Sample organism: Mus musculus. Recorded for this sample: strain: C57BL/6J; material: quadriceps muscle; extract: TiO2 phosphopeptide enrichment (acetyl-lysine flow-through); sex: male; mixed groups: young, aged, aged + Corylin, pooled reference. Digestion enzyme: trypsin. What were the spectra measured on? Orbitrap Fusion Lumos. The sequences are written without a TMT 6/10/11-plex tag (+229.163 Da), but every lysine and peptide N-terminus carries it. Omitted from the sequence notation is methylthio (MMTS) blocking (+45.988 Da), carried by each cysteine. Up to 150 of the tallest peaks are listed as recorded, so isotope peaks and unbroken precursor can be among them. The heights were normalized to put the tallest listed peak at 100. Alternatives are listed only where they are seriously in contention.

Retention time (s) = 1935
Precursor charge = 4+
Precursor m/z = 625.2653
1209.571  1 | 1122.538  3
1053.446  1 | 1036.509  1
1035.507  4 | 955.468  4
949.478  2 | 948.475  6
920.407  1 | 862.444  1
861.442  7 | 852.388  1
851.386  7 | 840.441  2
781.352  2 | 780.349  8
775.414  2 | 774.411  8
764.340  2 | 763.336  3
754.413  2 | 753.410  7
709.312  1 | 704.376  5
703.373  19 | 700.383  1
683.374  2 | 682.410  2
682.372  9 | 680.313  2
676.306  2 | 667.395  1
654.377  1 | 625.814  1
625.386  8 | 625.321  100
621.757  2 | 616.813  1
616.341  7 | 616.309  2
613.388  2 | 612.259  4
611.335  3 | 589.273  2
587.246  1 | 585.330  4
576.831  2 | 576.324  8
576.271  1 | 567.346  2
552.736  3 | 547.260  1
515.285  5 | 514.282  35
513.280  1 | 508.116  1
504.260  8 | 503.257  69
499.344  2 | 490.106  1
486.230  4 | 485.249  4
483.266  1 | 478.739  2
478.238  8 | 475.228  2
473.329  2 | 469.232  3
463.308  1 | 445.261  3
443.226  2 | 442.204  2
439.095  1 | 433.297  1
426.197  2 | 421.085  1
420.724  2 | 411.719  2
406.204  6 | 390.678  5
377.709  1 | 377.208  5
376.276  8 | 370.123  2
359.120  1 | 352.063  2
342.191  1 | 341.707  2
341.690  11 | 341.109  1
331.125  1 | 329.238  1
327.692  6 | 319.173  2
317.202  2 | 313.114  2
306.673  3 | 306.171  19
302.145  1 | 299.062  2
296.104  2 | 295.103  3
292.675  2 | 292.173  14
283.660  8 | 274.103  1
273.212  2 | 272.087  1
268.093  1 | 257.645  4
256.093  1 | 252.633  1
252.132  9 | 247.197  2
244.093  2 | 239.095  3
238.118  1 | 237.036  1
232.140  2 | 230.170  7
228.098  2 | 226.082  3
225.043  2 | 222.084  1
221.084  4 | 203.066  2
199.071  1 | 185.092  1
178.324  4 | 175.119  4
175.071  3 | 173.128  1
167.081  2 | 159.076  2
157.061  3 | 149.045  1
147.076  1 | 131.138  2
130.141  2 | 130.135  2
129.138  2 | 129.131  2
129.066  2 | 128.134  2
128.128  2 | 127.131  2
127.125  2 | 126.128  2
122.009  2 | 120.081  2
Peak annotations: 126.128 is reporter ion | 127.125 is reporter ion | 127.131 is reporter ion | 128.128 is reporter ion | 128.134 is reporter ion | 129.131 is reporter ion | 129.138 is reporter ion | 130.135 is reporter ion | 130.141 is reporter ion | 131.138 is reporter ion | 147.076 is internal SS-CO | 157.061 is internal SS-H2O | 159.076 is internal AS | 167.081 is internal PS-H2O | 175.071 is internal SS | 175.119 is y1 | 185.092 is internal PS | 203.066 is internal SD | 230.170 is tag ion | 232.140 is y2 | 237.036 is internal CS | 252.132 is y5²⁺ | 252.633 is y5²⁺ iso1 | 256.093 is internal ASD-H2O | 274.103 is internal ASD | 302.145 is y3-NH3 | 317.202 is b1 | 319.173 is y3 | 352.063 is internal SDC | 406.204 is y4 | 439.095 is internal SDCS | 445.261 is b2 | 485.249 is y5-H2O | 486.230 is y5-NH3 | 503.257 is y5 | 504.260 is y5 iso1 | 514.282 is b3-H3PO4 | 515.285 is b3-H3PO4 iso1 | 611.335 is b4-H3PO4 | 612.259 is b3 | 616.341 is y6 | 682.372 is b5-H3PO4 | 683.374 is b5-H3PO4 iso1 | 703.373 is y7 | 704.376 is y7 iso1 | 709.312 is b4 | 753.410 is b6-H3PO4 | 754.413 is b6-H3PO4 iso1 | 774.411 is y8 | 775.414 is y8 iso1 | 780.349 is b5 | 781.352 is b5 iso1 | 840.441 is b7-H3PO4 | 851.386 is b6 | 852.388 is b6 iso1 | 861.442 is y9 | 862.444 is y9 iso1 | 920.407 is b7-H2O | 948.475 is y10 | 949.478 is y10 iso1 | 955.468 is b8-H3PO4 | 1035.507 is y11 | 1036.509 is y11 iso1 | 1053.446 is b8 | 1122.538 is y12 | 1209.571 is y13
Call: SQS(ph)PAASDCSSSSSSASLPSSGR (0.99)
PTMs: phosphorylation on S3; Formula: C90[13C]4H158N28[15N]O44PS2; Monoisotopic mass: 2497.0301 Da; Error: +0.8 ppm; Bonds covered: 20 of 22; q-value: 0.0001; Source protein: BAG family molecular chaperone regulator 3 (Bag3, Q9JLV1); Protein positions: 177-199; Species: Mus musculus; Residues whose order the peaks leave open: S7-D8, C9-S10